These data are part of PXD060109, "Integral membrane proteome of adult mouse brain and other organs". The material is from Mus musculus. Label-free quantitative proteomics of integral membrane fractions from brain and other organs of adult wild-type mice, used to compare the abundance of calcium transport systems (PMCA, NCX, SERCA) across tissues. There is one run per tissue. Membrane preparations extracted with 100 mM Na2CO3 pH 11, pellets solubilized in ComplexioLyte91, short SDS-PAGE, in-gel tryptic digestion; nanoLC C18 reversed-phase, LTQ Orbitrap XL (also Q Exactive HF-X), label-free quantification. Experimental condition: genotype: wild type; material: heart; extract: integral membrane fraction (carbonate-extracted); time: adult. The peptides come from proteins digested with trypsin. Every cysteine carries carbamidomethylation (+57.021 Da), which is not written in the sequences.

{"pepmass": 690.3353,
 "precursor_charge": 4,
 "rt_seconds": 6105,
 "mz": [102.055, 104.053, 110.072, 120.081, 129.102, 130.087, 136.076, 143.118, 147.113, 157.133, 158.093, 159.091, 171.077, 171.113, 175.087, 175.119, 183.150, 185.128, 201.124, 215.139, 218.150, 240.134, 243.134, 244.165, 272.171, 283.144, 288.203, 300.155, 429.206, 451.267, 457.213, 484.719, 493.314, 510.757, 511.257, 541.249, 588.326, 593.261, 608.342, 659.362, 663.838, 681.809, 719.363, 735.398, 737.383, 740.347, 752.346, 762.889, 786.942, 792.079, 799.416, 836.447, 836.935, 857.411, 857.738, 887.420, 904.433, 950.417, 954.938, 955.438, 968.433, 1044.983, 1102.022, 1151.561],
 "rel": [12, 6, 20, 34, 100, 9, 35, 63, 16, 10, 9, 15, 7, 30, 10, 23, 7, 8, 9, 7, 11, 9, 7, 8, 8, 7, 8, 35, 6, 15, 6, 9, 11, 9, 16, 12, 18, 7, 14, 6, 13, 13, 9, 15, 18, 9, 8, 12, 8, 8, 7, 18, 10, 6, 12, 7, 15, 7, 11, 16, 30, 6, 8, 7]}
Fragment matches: y1 +K at 147.113, y2 +A at 218.150, y4 +FK at 493.314, y5 +D at 608.342, y6 +E at 737.383, y10 at 1151.561, y15^2 at 887.420, y17^2 +EW at 1044.983, b2 +AV at 171.113, b3 +E at 300.155, b7 at 799.416, b16^2 at 954.938, y1-18 at 129.102, y1-17 at 130.087, y2-17 at 201.124, a2 at 143.118, immonium E at 102.055, immonium H at 110.072, immonium F at 120.081, immonium W at 159.091, b16^2 13C at 955.438
ID: AVEEKIEWLES[+27.9949]HQDADIEDFKAK
Confidence in the match: 0.80
Also possible: anything else (confidence 0.20)
Neutral mass: 2757.312 Da